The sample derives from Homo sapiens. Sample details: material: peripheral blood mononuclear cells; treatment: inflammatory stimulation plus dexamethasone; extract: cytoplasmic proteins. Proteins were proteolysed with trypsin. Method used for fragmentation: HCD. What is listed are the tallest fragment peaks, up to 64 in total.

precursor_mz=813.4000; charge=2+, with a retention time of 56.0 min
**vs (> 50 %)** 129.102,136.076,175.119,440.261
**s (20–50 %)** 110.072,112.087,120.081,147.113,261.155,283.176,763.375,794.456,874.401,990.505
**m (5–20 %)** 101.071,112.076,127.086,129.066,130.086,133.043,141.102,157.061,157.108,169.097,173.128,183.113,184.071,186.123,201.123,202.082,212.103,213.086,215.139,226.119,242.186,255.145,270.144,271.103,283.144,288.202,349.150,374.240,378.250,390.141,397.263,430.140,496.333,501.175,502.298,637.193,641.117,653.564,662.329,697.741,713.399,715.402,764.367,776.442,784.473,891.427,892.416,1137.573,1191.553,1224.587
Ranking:
  ISSNSFVQTC(cam)GAINK (prob. 99%)
Chemical formula: C68H112N20O24S
Calculated mass: 1624.7879 Da
Precursor mass error: -1.5 ppm
Intensity explained: 40%
From protein: Killer cell lectin-like receptor subfamily G member 1 (KLRG1, Q96E93)
Position in protein: 154-168
Precursor neutral mass: 1624.785 Da
Order not shown by the fragments: I1-S2, S3-S5, G11-A12
Peak annotations: 147.113 [y1+] | 261.155 [y2+] | 374.240 [y3+] | 502.298 [y5+] | 662.329 [y6+] | 763.375 [y7+] | 891.427 [y8+] | 990.505 [y9+] | 1137.573 [y10+] | 201.123 [b2+] | 129.102 [y1-H2O+] | 130.086 [y1-NH3+] | 874.401 [y8-NH3+] | 183.113 [b2-H2O+] | 270.144 [b3-H2O+] | 173.128 [a2+] | 349.150 [internal-NSF] | 390.141 [internal-QTC(cam)] | 101.071 [Q immonium] | 120.081 [F immonium] | 133.043 [C(cam) immonium]